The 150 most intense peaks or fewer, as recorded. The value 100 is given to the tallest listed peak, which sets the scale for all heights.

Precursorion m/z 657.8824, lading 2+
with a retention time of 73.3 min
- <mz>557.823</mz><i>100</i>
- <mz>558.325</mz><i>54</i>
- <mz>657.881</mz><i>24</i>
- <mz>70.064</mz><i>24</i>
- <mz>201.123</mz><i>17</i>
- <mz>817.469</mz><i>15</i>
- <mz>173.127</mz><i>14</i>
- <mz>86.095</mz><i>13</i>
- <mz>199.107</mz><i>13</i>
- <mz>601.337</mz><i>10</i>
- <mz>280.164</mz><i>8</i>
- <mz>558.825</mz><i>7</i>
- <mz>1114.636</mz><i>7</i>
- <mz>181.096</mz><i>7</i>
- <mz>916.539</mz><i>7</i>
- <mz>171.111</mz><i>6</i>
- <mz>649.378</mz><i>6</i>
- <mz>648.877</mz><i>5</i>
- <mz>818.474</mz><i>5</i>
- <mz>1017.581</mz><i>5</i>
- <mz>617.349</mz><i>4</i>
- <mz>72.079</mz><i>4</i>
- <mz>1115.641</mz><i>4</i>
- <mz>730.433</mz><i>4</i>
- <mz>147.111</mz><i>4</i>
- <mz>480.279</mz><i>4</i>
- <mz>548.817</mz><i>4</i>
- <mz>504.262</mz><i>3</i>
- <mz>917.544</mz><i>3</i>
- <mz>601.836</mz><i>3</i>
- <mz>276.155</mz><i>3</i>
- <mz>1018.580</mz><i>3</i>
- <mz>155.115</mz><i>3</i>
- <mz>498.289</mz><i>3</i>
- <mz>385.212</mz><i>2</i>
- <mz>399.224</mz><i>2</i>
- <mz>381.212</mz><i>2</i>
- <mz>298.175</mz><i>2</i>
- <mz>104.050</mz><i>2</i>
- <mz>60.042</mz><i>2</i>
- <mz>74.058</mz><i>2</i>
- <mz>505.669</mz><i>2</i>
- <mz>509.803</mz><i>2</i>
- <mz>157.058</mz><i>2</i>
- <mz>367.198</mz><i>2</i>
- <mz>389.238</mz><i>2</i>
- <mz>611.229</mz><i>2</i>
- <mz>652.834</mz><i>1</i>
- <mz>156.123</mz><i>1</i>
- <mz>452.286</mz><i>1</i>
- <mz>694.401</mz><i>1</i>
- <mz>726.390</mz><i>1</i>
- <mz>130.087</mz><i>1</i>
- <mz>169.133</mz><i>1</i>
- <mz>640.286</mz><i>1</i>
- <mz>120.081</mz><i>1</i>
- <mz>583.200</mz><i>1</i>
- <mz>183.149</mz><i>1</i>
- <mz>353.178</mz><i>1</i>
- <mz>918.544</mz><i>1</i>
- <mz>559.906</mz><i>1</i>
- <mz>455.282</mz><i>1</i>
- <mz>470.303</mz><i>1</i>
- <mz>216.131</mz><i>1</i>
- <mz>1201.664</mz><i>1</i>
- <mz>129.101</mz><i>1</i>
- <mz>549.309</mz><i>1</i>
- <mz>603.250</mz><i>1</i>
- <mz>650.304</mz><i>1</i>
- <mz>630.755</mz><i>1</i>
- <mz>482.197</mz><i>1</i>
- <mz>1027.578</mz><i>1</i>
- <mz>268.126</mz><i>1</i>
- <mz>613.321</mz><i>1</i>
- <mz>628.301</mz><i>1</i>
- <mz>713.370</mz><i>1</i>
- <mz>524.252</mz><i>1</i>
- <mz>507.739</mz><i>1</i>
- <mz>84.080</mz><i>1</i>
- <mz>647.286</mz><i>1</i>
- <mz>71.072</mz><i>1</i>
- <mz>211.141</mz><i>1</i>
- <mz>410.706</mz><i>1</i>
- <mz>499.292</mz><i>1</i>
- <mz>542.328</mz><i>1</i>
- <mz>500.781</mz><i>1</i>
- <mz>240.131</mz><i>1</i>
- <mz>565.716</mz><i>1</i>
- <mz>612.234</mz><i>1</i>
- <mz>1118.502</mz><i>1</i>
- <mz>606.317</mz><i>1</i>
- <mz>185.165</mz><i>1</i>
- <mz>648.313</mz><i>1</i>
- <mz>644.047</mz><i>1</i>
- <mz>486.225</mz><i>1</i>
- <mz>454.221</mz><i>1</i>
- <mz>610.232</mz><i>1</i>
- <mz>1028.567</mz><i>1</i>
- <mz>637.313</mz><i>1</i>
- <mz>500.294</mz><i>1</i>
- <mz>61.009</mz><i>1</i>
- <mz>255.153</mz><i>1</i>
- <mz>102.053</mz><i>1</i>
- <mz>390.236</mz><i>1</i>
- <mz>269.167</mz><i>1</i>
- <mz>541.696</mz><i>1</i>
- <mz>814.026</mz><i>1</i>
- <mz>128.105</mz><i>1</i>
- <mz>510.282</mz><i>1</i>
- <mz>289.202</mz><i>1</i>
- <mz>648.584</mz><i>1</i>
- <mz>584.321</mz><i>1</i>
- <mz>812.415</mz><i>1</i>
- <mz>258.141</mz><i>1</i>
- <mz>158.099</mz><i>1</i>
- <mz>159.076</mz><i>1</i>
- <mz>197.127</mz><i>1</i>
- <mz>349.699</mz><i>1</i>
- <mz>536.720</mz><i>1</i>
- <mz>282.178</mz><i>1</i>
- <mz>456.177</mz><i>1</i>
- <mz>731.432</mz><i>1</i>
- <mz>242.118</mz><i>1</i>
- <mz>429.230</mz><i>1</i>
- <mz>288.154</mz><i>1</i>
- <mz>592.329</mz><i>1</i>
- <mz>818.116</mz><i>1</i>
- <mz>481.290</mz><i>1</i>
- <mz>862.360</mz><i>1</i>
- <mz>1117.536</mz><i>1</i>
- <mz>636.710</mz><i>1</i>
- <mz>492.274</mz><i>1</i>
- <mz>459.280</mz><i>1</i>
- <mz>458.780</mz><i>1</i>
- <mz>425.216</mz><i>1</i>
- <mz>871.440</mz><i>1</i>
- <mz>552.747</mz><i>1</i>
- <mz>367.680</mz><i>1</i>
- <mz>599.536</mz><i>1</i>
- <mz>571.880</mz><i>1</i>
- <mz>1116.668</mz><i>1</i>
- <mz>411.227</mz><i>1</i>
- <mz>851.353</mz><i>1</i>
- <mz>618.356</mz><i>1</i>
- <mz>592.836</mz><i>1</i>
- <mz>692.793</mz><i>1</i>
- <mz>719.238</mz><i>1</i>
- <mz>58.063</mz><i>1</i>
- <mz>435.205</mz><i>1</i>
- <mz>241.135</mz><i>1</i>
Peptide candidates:
  LSPTVSIIDIEK | confident, 99%
Modifications: none | Formula: C59H103N13O20 | Monoisotopic mass: 1313.7442 Da | Explained intensity: 82% | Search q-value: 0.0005 | Source protein: Nitrous-oxide reductase (nosZ, I3R9L6) | Location: 381-392 | Species: Haloferax mediterranei
Assignments: y10++ (557.82), y10++ isotope (558.33), prec++ (657.88), immonium P (70.06), b2+ (201.12), y7+ (817.47), a2+ (173.13), immonium L/I (86.10), internal PT (199.11), y11++ (601.34), b3-H2O+ (280.16), y10++ 2nd isotope (558.83), y10+ (1114.64), internal PT-H2O (181.10), y8+ (916.54), internal PT-CO (171.11), prec-H2O++ isotope (649.38), prec-H2O++ (648.88), y7+ isotope (818.47), y9+ (1017.58), y5+ (617.35), immonium V (72.08), y10+ isotope (1115.64), y6+ (730.43), y1+ (147.11), b5-H2O+ (480.28), y10-H2O++ (548.82), y4+ (504.26), y8+ isotope (917.54), y11++ isotope (601.84), y2+ (276.16), y9+ isotope (1018.58), b5+ (498.29), b4+ (399.22), b4-H2O+ (381.21), b3+ (298.18), y3+ (389.24), y1-NH3+ (130.09), y8+ 2nd isotope (918.54), internal IIDI (455.28), y11+ (1201.66), y1-H2O+ (129.10), y10-NH3++ (549.31), immonium K-NH3 (84.08), b5+ isotope (499.29), y9-NH3++ (500.78), y2-H2O+ (258.14), y6+ isotope (731.43), internal SIID (429.23), internal TVS (288.15), y11-H2O++ (592.33), y5+ isotope (618.36), y11-H2O++ isotope (592.84)

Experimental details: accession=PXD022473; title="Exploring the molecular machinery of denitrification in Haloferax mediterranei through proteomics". The sample comes from Haloferax mediterranei ATCC 33500. Sample conditions: strain: R-4 (ATCC 33500); material: membrane fraction (detergent micelles); genotype: wild type; treatment: anaerobic with 50 mM nitrate (denitrifying); time: 6 days anaerobic incubation; medium: 20% salt water with 0.5% yeast extract; extract: Triton X-100 solubilised membrane proteins; method: reversed-phase peptide LC, positive ESI QTOF, Auto MS/MS. The proteins were cleaved with trypsin. These are CID spectra.